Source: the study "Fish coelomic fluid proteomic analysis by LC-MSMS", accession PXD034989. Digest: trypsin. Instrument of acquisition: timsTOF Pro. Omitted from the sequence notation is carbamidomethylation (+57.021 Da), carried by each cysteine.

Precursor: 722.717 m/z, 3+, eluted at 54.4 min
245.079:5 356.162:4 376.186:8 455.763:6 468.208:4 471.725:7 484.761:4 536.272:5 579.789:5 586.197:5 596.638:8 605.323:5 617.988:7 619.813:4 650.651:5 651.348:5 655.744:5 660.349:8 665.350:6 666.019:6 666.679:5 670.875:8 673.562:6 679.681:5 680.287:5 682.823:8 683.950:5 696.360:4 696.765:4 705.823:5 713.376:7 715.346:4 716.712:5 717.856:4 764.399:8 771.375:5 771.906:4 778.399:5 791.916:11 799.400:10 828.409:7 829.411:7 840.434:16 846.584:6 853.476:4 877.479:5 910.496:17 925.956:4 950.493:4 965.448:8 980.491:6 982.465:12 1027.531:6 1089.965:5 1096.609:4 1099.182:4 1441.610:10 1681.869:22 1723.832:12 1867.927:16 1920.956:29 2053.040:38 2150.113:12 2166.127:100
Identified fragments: 455.76 [y9^2], 619.81 [b12-18^2], 651.35 [y6-17], 696.36 [b7-17], 713.38 [b7], 716.71 [p-18^3], 791.92 [y15^2], 828.41 [b8], 829.41 [b8 iso1], 853.48 [y8], 910.50 [y9], 925.96 [y18-17^2], 1096.61 [y11], 1681.87 [y16], 1867.93 [y18], 1920.96 [b19], 2053.04 [y20], 2166.13 [p]
Sequence: LGKDAVEDLESVGKGAVHDVK (firm, 99%)
Share of listed intensity explained: 50%
Cleavages seen: 10 of 20
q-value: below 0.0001
Protein match: Dermcidin (DCD, P81605)
Neutral mass: 2165.129 Da
Order taken from the database: G2-K3, D4-A5, L9-E10, S11-V12, K14-D19, V20-K21